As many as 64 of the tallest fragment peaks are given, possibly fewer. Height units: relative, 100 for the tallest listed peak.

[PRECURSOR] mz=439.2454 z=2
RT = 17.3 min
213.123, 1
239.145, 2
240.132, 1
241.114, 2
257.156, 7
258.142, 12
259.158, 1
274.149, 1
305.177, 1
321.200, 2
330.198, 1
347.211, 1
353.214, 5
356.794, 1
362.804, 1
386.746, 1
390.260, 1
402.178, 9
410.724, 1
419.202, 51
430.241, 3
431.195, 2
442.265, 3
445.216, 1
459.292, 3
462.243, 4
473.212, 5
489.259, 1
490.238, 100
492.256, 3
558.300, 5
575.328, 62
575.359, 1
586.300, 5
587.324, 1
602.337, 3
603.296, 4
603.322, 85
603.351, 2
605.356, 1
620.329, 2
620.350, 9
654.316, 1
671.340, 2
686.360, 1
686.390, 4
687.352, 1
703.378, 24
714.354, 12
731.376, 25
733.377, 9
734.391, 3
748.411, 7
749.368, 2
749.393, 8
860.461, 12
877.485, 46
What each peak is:
459.292 y4
419.202 b3 +RFD
490.238 b4 +A
603.322 b5 +I
731.376 b6 +Q
258.142 y2-NH3
442.265 y4-NH3
703.378 y6-H2O
402.178 b3-NH3
473.212 b4-NH3
586.300 b5-NH3
714.354 b6-NH3
462.243 a4
575.328 a5
430.241 precursor-H2O²⁺
877.485 precursor
Call: RFDAIQK
Probability correct: 95%
Alternatives: none
Chemical formula: C39H64N12O11
Cleavages seen: 4 of 6
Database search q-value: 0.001
Protein's organism: Caulobacter vibrioides
Peptide ends: one end was not made by the enzyme

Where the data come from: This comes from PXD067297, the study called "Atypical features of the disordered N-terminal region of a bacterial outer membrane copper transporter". Species sampled: Caulobacter vibrioides NA1000. The sample: strain: NA1000; medium: PYE. Protease used: trypsin. Which instrument? timsTOF Pro.